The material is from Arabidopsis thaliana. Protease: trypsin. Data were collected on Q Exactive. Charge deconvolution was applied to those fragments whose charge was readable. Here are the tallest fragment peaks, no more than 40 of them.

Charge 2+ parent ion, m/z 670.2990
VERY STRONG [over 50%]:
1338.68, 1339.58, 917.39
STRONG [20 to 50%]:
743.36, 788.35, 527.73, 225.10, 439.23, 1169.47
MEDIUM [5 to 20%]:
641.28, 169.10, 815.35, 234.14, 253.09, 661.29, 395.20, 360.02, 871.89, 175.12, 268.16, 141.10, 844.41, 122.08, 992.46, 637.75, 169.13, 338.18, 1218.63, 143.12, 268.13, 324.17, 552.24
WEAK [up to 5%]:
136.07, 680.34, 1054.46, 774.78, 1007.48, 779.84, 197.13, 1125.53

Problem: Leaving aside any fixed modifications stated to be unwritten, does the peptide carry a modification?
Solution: Nope.

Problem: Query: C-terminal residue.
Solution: Residue: arginine (R).

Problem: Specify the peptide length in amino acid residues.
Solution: Number of residues: 11.

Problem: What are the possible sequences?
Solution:
1. AVDHEFSDYTR | almost certain, 99%

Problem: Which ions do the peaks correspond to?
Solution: 136.07 [immonium Y], 143.12 [a2], 175.12 [y1], 268.13 [b3-H2O], 439.23 [y3], 527.73 [y8 2+], 552.24 [b5], 641.28 [y5], 661.29 [p-H2O 2+], 788.35 [y6], 917.39 [y7], 1054.46 [y8], 1169.47 [y9], 1339.58 [p]

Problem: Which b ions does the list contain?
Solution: b5.

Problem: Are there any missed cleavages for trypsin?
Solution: Missed cleavages: none.